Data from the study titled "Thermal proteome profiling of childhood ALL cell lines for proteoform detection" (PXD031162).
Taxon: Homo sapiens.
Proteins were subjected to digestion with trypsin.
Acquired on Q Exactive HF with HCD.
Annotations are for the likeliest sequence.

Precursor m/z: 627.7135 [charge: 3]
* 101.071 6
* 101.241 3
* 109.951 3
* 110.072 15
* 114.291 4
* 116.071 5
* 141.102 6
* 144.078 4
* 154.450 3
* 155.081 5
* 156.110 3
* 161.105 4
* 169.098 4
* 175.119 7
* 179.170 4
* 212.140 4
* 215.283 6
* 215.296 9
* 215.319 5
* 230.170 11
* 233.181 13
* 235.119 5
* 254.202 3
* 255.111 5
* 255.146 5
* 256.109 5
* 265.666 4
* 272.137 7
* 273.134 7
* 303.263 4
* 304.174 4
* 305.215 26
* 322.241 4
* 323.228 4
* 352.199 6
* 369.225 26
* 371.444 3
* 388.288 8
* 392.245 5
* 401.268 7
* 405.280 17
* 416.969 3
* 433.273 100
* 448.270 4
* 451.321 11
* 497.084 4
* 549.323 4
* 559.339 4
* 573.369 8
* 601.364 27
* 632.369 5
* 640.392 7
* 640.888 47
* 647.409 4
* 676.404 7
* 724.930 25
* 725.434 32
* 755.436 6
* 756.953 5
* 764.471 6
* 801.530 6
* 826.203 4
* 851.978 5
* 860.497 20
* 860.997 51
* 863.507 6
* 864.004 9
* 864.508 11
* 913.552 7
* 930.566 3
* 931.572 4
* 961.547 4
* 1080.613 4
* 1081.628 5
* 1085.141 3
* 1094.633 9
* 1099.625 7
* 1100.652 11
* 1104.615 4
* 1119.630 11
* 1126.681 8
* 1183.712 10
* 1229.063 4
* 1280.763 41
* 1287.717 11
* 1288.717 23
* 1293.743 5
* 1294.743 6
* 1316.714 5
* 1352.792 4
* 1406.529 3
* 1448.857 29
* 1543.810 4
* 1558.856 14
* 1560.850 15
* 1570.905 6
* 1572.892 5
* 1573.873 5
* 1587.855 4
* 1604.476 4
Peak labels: 175.12 y1 +R, 369.23 y3 +PP, 801.53 y4 +K[TMTpro], 401.27 y4²⁺, 930.57 y5 +E, 1126.68 y7 +PV, 1183.71 y8 +G, 1280.76 y9 +P, 640.89 y9²⁺, 676.40 y10²⁺ +A, 1448.86 y11 +P, 724.93 y11²⁺, 433.27 b1 +[TMTpro]-Q, 601.36 b3 +PA, 755.44 b5 +PG, 1080.61 b8 +PVE, 756.95 b9²⁺ +K[TMTpro], 255.15 y2-NH3, 352.20 y3-NH3, 913.55 y5-NH3, 632.37 y9-NH3²⁺, 405.28 a1, 573.37 a3, 141.10 int PA-CO, 155.08 int PG, 169.10 int PA, 101.07 immonium Q, 305.22 cleaved tag, 725.43 y11²⁺+i, 931.57 y5+i
Candidates, best first: {"[TMTpro]-QPAPGPVEK[TMTpro]PPR": "99%"}
Chemical formula: C73[13C]14H143N19[15N]4O22; Monoisotopic mass: 1880.1129 Da; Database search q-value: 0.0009; Protein match: Telomeric repeat-binding factor 2 (TERF2, Q15554); Protein positions: 301-312; Species: Homo sapiens; Order taken from the database: P6-V7